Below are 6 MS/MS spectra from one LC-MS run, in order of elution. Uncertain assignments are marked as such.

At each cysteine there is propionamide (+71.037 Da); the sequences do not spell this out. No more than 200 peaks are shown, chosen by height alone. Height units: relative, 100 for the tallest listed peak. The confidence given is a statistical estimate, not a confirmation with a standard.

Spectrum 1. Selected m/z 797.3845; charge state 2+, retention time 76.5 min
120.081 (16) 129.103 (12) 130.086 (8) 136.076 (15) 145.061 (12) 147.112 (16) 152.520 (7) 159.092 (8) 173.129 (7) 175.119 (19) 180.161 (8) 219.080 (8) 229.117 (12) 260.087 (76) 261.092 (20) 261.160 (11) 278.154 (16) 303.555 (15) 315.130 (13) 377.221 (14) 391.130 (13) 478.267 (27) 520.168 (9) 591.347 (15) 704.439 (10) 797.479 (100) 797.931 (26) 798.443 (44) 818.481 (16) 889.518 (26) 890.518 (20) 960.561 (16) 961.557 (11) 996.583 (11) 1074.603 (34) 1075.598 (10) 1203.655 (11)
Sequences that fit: {"SGDMENAANILTVMK": "moderate"}
Fragment ions: 260.087 (b3), 1074.603 (y10), 478.267 (y4), 889.518 (y8), 261.092 (int ME), 890.518 (y8 iso1), 147.112 (y1), 960.561 (y9), 278.154 (y2), 818.481 (y7), 591.347 (y5), 377.221 (y3), 315.130 (int ENA), 391.130 (b4), 145.061 (b2), 129.103 (y1-H2O), 961.557 (y9 iso1), 1203.655 (y11), 704.439 (y6), 1075.598 (y10 iso1), 520.168 (b5), 130.086 (y1-NH3)

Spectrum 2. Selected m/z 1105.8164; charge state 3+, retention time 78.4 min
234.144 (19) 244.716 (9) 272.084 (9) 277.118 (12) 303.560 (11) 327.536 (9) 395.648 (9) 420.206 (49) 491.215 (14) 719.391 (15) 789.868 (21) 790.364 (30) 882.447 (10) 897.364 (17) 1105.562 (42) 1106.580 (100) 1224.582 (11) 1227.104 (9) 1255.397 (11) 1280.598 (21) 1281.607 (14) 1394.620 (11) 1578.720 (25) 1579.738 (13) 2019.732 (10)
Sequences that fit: {"DVFEYNEVVTYSCDPSNGPDEYSLVGESK selected as M+2": "strong"}
Fragment ions: 420.206 (y4), 790.364 (y15++ iso1), 1578.720 (y15), 1280.598 (y12), 789.868 (y15++), 234.144 (y2), 897.364 (b7), 719.391 (y7), 1281.607 (y12 iso1), 491.215 (b4), 277.118 (int FE), 1394.620 (y13), 882.447 (y8)

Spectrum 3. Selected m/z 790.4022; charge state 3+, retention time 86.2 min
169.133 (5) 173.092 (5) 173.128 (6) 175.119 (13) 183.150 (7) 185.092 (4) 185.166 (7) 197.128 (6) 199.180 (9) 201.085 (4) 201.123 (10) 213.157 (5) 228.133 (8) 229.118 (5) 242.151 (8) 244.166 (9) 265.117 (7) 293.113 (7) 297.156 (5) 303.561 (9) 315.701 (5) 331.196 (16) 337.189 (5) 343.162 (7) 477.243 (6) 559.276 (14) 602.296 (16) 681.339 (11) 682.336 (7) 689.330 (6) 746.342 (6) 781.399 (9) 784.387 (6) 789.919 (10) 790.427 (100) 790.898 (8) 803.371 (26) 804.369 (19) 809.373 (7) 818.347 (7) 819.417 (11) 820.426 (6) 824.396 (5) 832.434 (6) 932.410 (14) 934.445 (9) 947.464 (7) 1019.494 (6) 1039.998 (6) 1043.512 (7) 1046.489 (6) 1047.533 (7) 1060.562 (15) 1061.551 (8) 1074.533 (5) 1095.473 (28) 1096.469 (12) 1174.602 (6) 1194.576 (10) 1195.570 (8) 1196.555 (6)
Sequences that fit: {"LTYVDQVLQLVYEGGSPCPSK selected as M+2": "strong"}
Fragment ions: 1095.473 (y10), 803.371 (y8), 804.369 (y8 iso1), 331.196 (y3), 602.296 (y5), 1060.562 (b9), 932.410 (y9), 1096.469 (y10 iso1), 819.417 (b7), 343.162 (int VDQ), 689.330 (y6), 197.128 (b2-H2O), 746.342 (y7), 820.426 (b7 iso1)

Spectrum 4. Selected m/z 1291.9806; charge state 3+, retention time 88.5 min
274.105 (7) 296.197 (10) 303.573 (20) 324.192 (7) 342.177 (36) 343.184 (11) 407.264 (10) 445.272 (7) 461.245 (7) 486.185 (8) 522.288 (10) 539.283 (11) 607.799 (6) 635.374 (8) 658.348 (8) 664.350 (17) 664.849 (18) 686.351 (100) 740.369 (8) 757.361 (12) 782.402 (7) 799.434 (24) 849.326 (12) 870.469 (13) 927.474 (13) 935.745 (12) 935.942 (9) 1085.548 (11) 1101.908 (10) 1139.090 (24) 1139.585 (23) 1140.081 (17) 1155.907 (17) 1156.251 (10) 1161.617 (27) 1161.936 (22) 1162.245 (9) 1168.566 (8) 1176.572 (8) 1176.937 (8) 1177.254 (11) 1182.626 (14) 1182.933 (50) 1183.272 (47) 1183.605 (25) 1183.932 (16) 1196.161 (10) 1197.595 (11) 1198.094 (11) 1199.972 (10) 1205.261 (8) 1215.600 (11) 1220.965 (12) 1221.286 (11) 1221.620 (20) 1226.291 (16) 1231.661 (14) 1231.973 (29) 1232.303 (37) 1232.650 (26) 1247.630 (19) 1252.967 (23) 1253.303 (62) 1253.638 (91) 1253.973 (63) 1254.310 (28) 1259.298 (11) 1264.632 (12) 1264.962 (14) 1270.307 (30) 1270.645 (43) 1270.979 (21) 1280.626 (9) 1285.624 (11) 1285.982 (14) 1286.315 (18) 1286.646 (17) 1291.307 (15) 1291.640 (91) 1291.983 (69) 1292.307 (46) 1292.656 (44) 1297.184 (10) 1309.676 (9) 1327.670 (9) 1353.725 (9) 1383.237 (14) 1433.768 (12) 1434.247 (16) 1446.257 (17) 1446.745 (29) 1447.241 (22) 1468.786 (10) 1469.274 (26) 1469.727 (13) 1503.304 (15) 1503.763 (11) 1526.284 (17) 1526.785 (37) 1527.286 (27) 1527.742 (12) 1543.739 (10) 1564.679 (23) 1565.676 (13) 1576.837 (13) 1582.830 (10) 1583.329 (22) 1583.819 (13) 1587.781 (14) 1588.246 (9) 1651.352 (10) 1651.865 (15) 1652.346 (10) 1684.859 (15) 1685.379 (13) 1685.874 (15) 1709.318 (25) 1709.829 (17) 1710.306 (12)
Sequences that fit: {"DPNPM[+15.9949]HIDATFNIIGPGLVLSNPDRPCHQIDLFK selected as M+2": "moderate", "DPNPM[+15.9949]HIDATFN[+0.9840]IIGPGLVLSNPDRPCHQIDLFK selected as M+1": "very weak", "DPN[+0.9840]PM[+15.9949]HIDATFNIIGPGLVLSNPDRPCHQIDLFK selected as M+1": "very weak"}
The extra dalton could be deamidation or an isotope peak.
Fragment ions for the first candidate: 1253.638 (y33+++ iso2), 1291.640 (precursor+++ iso1), 1291.983 (precursor+++ iso2), 1253.973 (y33+++ iso3), 1253.303 (y33+++ iso1), 1292.307 (precursor+++ iso3), 1526.785 (y27++ iso1), 1527.286 (y27++ iso2), 1139.090 (y20++), 1252.967 (y33+++), 1139.585 (y20++ iso1), 1583.329 (y28++ iso1), 664.849 (y10++ iso1), 664.350 (y10++), 1140.081 (y20++ iso2), 1526.284 (y27++), 1651.865 (y29++ iso1), 1291.307 (precursor+++), 1583.819 (y28++ iso2), 927.474 (y15++), 757.361 (b7-CH4SO), 1215.600 (b23++), 1285.624 (precursor-NH3+++), 1468.786 (y26++), 522.288 (y4), 1651.352 (y29++), 1582.830 (y28++), 407.264 (y3), 1327.670 (y10), 1309.676 (y10-H2O), 635.374 (y5)

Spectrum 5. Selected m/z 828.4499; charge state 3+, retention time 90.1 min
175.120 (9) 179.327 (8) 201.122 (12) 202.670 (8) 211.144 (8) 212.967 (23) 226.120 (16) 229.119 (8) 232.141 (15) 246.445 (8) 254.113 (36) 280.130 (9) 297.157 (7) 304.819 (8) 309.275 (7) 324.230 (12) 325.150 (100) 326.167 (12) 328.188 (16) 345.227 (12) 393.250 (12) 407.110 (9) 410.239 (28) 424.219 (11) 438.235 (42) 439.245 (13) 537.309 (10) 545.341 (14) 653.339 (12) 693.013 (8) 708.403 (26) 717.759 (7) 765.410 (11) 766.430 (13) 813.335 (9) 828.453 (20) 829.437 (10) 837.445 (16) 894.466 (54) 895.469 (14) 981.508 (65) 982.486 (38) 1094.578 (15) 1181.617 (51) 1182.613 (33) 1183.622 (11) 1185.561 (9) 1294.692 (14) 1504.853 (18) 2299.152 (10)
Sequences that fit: {"N[-17.0265]GVAIVDIVDPLISLSGEYSIIGR": "moderate"}
Fragment ions: 325.150 (b4), 981.508 (y9), 894.466 (y8), 1181.617 (y11), 438.235 (b5), 254.113 (b3), 1182.613 (y11 iso1), 410.239 (a5), 708.403 (y6), 828.453 (precursor+++), 1504.853 (y14), 226.120 (a3), 328.188 (int IVD), 837.445 (y7), 1094.578 (y10), 232.141 (y2), 895.469 (y8 iso1), 1294.692 (y12), 545.341 (y5), 324.230 (int PLI), 201.122 (int IS), 345.227 (y3), 1183.622 (y11 iso2), 765.410 (b8), 537.309 (b6), 175.120 (y1), 229.119 (int DI), 211.144 (int PL), 297.157 (a4)

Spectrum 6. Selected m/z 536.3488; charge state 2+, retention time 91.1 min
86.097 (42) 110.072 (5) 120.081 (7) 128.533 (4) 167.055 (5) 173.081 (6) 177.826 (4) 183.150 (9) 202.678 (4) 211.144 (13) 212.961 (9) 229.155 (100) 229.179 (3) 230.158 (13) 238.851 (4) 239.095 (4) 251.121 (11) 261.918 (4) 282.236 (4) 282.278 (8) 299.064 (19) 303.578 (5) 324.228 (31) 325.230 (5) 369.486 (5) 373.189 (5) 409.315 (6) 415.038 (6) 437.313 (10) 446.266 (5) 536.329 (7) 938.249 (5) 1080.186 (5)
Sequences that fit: unassigned

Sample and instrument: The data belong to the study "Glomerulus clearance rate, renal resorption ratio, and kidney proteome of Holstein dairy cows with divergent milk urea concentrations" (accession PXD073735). The sample was prepared from Bos taurus. The protease here was trypsin. Acquisition was done on Q Exactive HF.